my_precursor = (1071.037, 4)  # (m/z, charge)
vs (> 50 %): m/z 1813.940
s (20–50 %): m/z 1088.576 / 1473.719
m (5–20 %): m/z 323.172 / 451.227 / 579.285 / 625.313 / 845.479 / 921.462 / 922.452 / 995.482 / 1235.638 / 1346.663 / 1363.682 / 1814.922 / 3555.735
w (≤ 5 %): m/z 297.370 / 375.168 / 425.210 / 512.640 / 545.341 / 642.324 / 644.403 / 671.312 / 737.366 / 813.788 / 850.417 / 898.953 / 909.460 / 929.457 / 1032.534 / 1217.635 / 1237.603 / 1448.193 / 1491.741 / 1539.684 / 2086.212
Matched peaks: y5 at 545.341 | y6 +V at 644.403 | y9 +GGS at 845.479 | y12 +GGE at 1088.576 | y13 +F at 1235.638 | y14 +Q at 1363.682 | y15 +Q at 1491.741 | y18 +PPQ at 1813.940 | b5 at 625.313 | b7 +PQ at 850.417 | b8 +A at 921.462 | b13 at 1473.719 | b13^2 at 737.366 | y13-H2O at 1217.635 | y14-NH3 at 1346.663 | y18-NH3^2 at 898.953 | QPP internal at 323.172 | PYN internal at 375.168 | QPPQ internal at 451.227 | PPQQQ internal at 579.285 | PYNPQA internal at 671.312
Plausible peptides:
1. LHPYNPQAPQAQQPQVQQSQAQPPQQQFGGEGGSVGTVIR | 90%
Molecular formula: C185H286N58O60; Share of listed intensity explained: 77%; Protein's organism: Candida albicans

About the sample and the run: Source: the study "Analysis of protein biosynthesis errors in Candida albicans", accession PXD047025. Origin (species): Candida albicans. Sample details: strain: T0; genotype: wild type; material: cells; medium: YPD; time: exponential phase (OD 1.0-1.5). The digesting enzyme was trypsin. Tandem mass spectra were obtained on Q Exactive.